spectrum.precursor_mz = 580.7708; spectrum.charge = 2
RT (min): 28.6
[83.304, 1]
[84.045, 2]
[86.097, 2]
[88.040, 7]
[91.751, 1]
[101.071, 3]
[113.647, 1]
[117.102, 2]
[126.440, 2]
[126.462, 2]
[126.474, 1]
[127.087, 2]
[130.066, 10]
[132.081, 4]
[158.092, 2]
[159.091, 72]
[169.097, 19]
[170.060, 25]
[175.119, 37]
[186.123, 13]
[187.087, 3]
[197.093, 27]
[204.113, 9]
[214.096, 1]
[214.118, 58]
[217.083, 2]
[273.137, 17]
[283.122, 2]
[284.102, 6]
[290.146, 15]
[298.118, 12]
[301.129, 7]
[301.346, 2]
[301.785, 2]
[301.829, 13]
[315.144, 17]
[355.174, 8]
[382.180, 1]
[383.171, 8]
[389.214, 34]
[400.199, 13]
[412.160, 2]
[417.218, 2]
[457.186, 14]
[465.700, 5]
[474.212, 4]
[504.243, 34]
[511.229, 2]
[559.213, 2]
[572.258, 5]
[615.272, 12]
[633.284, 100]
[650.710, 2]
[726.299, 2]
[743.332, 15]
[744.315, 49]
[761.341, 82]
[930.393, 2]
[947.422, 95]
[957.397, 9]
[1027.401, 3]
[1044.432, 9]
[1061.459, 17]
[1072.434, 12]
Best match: VNWQEDVDR
Reliability: 0.99
Modifications: none | Chemical formula: C49H73N15O18 | Calculated monoisotopic mass: 1159.5258 Da | Intensity explained: 79% | Backbone bonds with an ion: 8 of 8 | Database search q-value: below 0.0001 | Observed mass: 1159.527 Da | Order not shown by the fragments: none
Assignments: 84.045 -> imm(E-H2O), 88.040 -> imm(D), 101.071 -> imm(Q), 158.092 -> y1-NH3, 159.091 -> imm(W), 175.119 -> y1, 186.123 -> a2, 197.093 -> b2-NH3, 214.118 -> b2, 290.146 -> y2, 301.129 -> int(NW), 315.144 -> int(WQ), 383.171 -> b3-NH3, 389.214 -> y3, 400.199 -> b3, 465.700 -> y7-NH3++, 474.212 -> y7++, 504.243 -> y4, 511.229 -> b4-NH3, 559.213 -> int(WQED), 572.258 -> precursor-NH3++, 615.272 -> y5-H2O, 633.284 -> y5, 743.332 -> y6-H2O, 744.315 -> y6-NH3, 761.341 -> y6, 930.393 -> y7-NH3, 947.422 -> y7, 1044.432 -> y8-NH3, 1061.459 -> y8

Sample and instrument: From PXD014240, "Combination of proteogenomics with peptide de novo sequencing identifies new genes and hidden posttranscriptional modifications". The sample originates from Sordaria macrospora. Conditions of this sample: strain: R19027 (wild type); genotype: wild type; genome: PRJNA391581; material: mycelium; time: 7 days; medium: BMM liquid medium; method: trypsin digestion, pH 8. Protein cleavage by trypsin.